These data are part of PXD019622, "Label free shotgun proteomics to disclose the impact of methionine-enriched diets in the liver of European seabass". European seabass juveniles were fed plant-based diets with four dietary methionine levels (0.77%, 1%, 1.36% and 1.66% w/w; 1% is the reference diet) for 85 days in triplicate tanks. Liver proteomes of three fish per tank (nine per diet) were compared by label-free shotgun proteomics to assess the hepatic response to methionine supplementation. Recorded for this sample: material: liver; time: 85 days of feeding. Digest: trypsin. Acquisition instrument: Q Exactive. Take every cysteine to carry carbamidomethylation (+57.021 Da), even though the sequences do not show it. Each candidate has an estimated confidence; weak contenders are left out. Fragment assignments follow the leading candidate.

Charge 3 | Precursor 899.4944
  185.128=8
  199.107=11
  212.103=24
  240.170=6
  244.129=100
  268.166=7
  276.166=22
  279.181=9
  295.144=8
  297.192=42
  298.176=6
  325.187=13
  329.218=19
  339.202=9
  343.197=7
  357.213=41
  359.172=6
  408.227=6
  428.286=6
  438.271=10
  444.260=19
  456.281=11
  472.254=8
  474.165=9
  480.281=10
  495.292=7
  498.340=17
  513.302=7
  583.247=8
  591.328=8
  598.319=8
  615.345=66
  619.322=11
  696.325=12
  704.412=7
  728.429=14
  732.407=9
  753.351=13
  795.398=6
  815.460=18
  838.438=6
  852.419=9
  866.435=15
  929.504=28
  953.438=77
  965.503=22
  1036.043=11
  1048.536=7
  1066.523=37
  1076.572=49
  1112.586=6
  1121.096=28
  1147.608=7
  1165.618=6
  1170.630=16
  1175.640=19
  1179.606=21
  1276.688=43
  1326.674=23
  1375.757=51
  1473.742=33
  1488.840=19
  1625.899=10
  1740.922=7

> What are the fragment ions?
* 276.17 = y2+ +TR
* 615.35 = y5+ +PLE
* 728.43 = y6+ +L
* 815.46 = y7+ +S
* 929.50 = y8+ +N
* 1076.57 = y9+ +F
* 1175.64 = y10+ +V
* 1276.69 = y11+ +T
* 1375.76 = y12+ +V
* 1488.84 = y13+ +I
* 1625.90 = y14+ +H
* 1740.92 = y15+ +D
* 1036.04 = y19++
* 1121.10 = y21++ +GI
* 1170.63 = y22++ +V
* 244.13 = b3+ +TAA
* 357.21 = b4+ +L
* 456.28 = b5+ +V
* 513.30 = b6+ +G
* 598.32 = y5-NH3+
* 1112.59 = y21-NH3++
* 339.20 = b4-H2O+
* 438.27 = b5-H2O+
* 495.29 = b6-H2O+
* 329.22 = a4+
* 428.29 = a5+
* 185.13 = int. AL
* 298.18 = int. SLP

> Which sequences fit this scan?
TAALVGISTAADHIVTVFNSLPLETR
Probability: 0.99
Not ruled out: none in contention

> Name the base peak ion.
The m/z 244.129 peak is b3+, meaning the first 3 residues (TAA), charge 1+.

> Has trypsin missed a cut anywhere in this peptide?
None present.